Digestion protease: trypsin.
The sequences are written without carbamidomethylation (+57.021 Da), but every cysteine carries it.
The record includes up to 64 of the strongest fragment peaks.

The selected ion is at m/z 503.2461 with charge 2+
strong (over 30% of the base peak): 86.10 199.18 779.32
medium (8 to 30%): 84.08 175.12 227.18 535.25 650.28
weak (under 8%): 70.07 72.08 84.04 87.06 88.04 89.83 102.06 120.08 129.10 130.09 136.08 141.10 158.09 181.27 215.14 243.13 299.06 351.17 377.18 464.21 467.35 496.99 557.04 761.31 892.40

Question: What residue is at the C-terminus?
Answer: That is arginine (R).

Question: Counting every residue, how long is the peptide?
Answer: 9 residues long.

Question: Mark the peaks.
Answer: y1 (175.12), y3 (377.18), y4 (464.21), y5 (535.25), y6 (650.28), y7 (779.32), y8 (892.40), b2 (227.18), y1-NH3 (158.09), y7-H2O (761.31), a2 (199.18), internal-LE-CO (215.14), internal-LE (243.13), imm. E-H2O (84.04), imm. L/I (86.10), imm. D (88.04), imm. E (102.06)

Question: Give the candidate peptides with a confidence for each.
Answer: LLEDASSDR [very strong, 99%]

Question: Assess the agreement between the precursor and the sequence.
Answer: Taking 503.2460 as the calculated m/z, the error equals +0.2 ppm.